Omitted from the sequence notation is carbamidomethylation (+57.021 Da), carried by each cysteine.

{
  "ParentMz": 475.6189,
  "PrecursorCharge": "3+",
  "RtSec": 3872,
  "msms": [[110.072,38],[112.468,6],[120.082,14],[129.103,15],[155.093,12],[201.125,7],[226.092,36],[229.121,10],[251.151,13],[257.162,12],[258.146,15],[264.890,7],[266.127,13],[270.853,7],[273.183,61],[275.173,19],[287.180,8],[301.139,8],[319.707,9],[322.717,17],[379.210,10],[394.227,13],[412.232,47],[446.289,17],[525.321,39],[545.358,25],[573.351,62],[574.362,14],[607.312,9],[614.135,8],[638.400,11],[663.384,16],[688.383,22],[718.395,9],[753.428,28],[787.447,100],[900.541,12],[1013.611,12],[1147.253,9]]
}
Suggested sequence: VFRGIVDILHQK (confidence 0.99)
Formula: C66H109N19O16 | Calculated mass: 1423.8300 Da | Precursor error: +3.4 ppm | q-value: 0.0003 | From protein: Fibrinogen beta chain (FGB, A0A6J0SQ15) | Residues: 205-216 | Protein's organism: Pogona vitticeps | Measured neutral mass: 1423.835 Da
Matched peaks:
b7: 787.447
b5: 573.351
y3: 412.232
y4: 525.321
H immonium: 110.072
y6: 753.428
a5: 545.358
y2: 275.173
y11^2: 663.384
y2-NH3: 258.146
y1-H2O: 129.103
F immonium: 120.082
internal LH: 251.151
b7^2: 394.227
internal HQ: 266.127
b9: 1013.611
b8: 900.541
y2-H2O: 257.162
y5: 638.400
internal LHQ: 379.210
internal DI: 229.121
y5^2: 319.707
b5^2: 287.180
internal DI-CO: 201.125

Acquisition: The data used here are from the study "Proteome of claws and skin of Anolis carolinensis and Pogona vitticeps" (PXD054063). The study's record names Anolis carolinensis and Pogona vitticeps. The study tests whether genes linked to claws (hair keratin homologs and epidermal differentiation complex genes EDYM1 and EDCCs) are expressed as proteins in lizard claws. Claws or claw-bearing toes and skin of the green anole and bearded dragon were compared by shotgun proteomics. Recorded for this sample: material: back skin. Proteolysis was carried out with trypsin. The spectra come from Orbitrap Exploris 480, and fragmentation was by HCD.